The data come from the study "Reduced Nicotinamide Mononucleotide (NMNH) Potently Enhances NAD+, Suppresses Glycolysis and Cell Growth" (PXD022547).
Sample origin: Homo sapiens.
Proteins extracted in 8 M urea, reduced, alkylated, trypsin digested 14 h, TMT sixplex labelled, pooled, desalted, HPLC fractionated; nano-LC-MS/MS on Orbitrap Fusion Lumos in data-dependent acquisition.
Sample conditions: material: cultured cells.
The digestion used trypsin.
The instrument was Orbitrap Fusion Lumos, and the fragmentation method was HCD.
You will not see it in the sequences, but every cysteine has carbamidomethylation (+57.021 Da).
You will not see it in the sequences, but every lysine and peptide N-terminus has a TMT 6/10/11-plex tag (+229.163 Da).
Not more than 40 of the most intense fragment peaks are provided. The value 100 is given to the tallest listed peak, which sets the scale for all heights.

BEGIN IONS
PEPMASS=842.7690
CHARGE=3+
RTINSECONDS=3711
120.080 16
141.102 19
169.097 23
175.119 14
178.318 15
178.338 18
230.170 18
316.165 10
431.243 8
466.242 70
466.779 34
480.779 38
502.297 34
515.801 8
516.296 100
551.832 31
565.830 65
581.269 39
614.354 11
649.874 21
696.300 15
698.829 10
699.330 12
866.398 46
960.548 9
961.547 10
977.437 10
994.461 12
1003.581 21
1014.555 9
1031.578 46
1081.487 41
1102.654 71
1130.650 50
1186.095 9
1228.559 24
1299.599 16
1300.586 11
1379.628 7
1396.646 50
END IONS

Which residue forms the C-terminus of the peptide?
R, arginine.

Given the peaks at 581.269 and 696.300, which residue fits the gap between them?
The residue mass of aspartate (D) is 115.027, which matches the gap of 115.031.

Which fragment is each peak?
b7^2+ at 516.296, a8 at 1102.654, y4 at 466.242, b8^2+ at 565.830, y13 at 1396.646, b8 at 1130.650, y8 at 866.398, b7 at 1031.578, y10 at 1081.487, y5 at 581.269, b6^2+ at 480.779, y11 at 1228.559, internal-PA at 169.097, b10^2+ at 649.874, internal-PA-CO at 141.102, whole tag at 230.170, y12 at 1299.599, imm F at 120.080, y6 at 696.300, y1 at 175.119, y9 at 994.461, y13^2+ 13C at 699.330, b9^2+ at 614.354, y13^2+ at 698.829, y9-NH3 at 977.437, b6 13C at 961.547, internal-PAF at 316.165, b7-NH3 at 1014.555, b6 at 960.548, b5^2+ at 431.243, y13-NH3 at 1379.628

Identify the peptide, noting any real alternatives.
QRPYSVAVPAFSQGLDDYGAR
Assignment confidence: secure

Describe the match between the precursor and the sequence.
The computed m/z is 842.7695; the error is therefore -0.6 ppm.

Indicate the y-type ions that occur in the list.
y1, y4, y5, y6, y8, y9, y10, y11, y12 and y13.

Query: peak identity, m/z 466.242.
Assignment for m/z 466.242: y4, i.e. the last 4 residues (YGAR), charge 1+.

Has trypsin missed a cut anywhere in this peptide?
No.